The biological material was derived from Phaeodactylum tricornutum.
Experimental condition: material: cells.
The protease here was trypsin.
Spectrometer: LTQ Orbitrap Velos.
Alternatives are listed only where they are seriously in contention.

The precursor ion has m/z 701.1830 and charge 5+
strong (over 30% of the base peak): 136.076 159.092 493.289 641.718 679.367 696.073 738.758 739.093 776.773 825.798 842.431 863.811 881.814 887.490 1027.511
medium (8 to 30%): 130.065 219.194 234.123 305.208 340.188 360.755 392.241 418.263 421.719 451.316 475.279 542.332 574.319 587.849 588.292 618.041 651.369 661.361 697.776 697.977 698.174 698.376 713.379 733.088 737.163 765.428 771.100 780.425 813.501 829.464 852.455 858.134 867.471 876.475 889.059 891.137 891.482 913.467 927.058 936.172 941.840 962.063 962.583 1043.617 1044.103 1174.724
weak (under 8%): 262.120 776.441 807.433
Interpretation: (+304.21)-STWYANFNQYANILK(+304.21)EDDK(+304.21)IR
Probability correct: 99%
Modifications: an iTRAQ 8-plex tag on the N-terminus, an iTRAQ 8-plex tag on K15 and an iTRAQ 8-plex tag on K19; Calculated monoisotopic mass: 3500.8820 Da; Cleavages seen: 14 of 20; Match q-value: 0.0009; Source protein: Small ribosomal subunit protein uS3c (rps3, A0T0I5); Organism: Phaeodactylum tricornutum; Precursor neutral mass: 3500.879 Da
What each peak is: 360.76 [y3^2], 418.26 [y4^2], 542.33 [y8^3], 618.04 [y10^3], 962.06 [y11^2], 641.72 [y11^3], 1043.62 [y12^2], 696.07 [y12^3], 738.76 [y13^3], 776.77 [y14^3], 825.80 [y15^3], 863.81 [y16^3], 887.49 [y17^3], 941.84 [y18^3], 392.24 [b1], 493.29 [b2], 679.37 [b3], 842.43 [b4], 913.47 [b5], 1027.51 [b6], 475.28 [b2-H2O], 661.36 [b3-H2O], 651.37 [a3], 697.78 [p-NH3^5], 234.12 [int NF-CO], 262.12 [int NF], 776.44 [int DDK(+304.21)I], 136.08 [imm Y], 159.09 [imm W], 697.98 [p-NH3^5 M+1], 698.17 [p-NH3^5 M+2], 698.38 [p-NH3^5 M+3], 739.09 [y13^3 M+1]